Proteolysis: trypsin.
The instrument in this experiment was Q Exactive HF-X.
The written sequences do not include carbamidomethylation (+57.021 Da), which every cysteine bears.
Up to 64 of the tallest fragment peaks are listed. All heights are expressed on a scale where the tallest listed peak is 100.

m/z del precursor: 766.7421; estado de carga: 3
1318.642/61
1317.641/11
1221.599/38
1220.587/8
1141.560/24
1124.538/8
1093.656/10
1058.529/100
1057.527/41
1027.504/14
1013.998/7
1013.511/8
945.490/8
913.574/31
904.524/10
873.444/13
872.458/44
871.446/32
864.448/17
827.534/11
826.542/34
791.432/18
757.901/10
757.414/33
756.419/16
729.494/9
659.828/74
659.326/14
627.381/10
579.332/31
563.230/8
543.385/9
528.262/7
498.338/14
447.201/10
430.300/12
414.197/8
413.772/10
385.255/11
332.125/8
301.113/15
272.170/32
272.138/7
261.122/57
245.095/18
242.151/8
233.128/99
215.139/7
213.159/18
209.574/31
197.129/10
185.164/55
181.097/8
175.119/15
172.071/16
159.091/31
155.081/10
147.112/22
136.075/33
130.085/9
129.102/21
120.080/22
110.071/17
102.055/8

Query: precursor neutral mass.
2297.204 Da, obtained as 3 × (m/z − 1.00728).

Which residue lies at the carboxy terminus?
Lysine, written K.

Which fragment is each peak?
mz,ion
102.055,Imm-E
110.071,Imm-H
129.102,y1-H2O
130.085,y1-NH3
136.075,Imm-Y
147.112,y1
172.071,b2
301.113,b3
332.125,internal-PM[+15.9949]S
413.772,y8++
414.197,b4
430.300,y4
543.385,y5
579.332,y11++
826.542,y8
864.448,b8
913.574,y9
1093.656,y11-CH4SO
1124.538,b10-NH3
1141.560,b10

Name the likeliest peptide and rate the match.
- GNELISHLYNPM[+15.9949]SPSVLGLIK (prob. 99%)
Apparently also in the isolation window: VIPYWDEEILPR/2 at m/z 765.40, with y1 175.119, b2 213.159, y2 272.170, y3 385.255, y4 498.338, y5 627.381, y6 756.419, y7 871.446, y8 1057.527, y9 1220.587, y10 1317.641